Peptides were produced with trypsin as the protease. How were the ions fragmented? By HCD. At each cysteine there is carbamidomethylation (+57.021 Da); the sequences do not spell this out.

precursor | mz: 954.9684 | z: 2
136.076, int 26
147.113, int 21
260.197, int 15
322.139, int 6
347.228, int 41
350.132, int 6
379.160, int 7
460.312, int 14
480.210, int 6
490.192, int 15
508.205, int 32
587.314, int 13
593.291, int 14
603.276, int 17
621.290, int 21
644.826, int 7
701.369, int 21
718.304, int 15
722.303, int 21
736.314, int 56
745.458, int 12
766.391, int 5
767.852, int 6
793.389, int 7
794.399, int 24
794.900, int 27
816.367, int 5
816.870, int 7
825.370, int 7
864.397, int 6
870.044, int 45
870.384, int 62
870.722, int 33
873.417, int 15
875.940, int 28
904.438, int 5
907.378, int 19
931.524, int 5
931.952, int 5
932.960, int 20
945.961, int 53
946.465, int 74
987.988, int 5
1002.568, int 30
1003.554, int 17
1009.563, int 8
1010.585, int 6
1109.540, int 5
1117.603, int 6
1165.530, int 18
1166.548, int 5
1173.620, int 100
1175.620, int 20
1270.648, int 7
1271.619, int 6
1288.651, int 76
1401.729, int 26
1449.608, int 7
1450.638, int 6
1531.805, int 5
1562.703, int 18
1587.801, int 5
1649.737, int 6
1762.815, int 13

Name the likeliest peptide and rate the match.
TGYGELN(+0.98)GNAGEREISLK
ID confidence: 99%

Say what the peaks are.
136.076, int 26 imm(Y)
147.113, int 21 y1
260.197, int 15 y2
322.139, int 6 b3
347.228, int 41 y3
350.132, int 6 int YGE
379.160, int 7 b4
460.312, int 14 y4
480.210, int 6 a5
490.192, int 15 b5-18
508.205, int 32 b5
587.314, int 13 y11^2
593.291, int 14 a6
603.276, int 17 b6-18
621.290, int 21 b6
644.826, int 7 y12^2
701.369, int 21 y13^2
718.304, int 15 b7-18
722.303, int 21 ?
736.314, int 56 b7
745.458, int 12 y6
766.391, int 5 ?
767.852, int 6 ?
793.389, int 7 ?
794.399, int 24 y15^2
794.900, int 27 y15^2 isotope
816.367, int 5 b16-18^2
816.870, int 7 b16-17^2
825.370, int 7 b16^2
864.397, int 6 ?
870.044, int 45 ?
870.384, int 62 ?
870.722, int 33 ?
873.417, int 15 ?
875.940, int 28 y16^2
904.438, int 5 y17^2
907.378, int 19 b9
931.524, int 5 y8
931.952, int 5 ?
932.960, int 20 ?
945.961, int 53 p-18^2
946.465, int 74 p-17^2
987.988, int 5 ?
1002.568, int 30 y9
1003.554, int 17 ?
1009.563, int 8 ?
1010.585, int 6 ?
1109.540, int 5 ?
1117.603, int 6 ?
1165.530, int 18 ?
1166.548, int 5 ?
1173.620, int 100 y11
1175.620, int 20 ?
1270.648, int 7 y12-18
1271.619, int 6 y12-17
1288.651, int 76 y12
1401.729, int 26 y13
1449.608, int 7 b14
1450.638, int 6 ?
1531.805, int 5 ?
1562.703, int 18 b15
1587.801, int 5 y15
1649.737, int 6 b16
1762.815, int 13 b17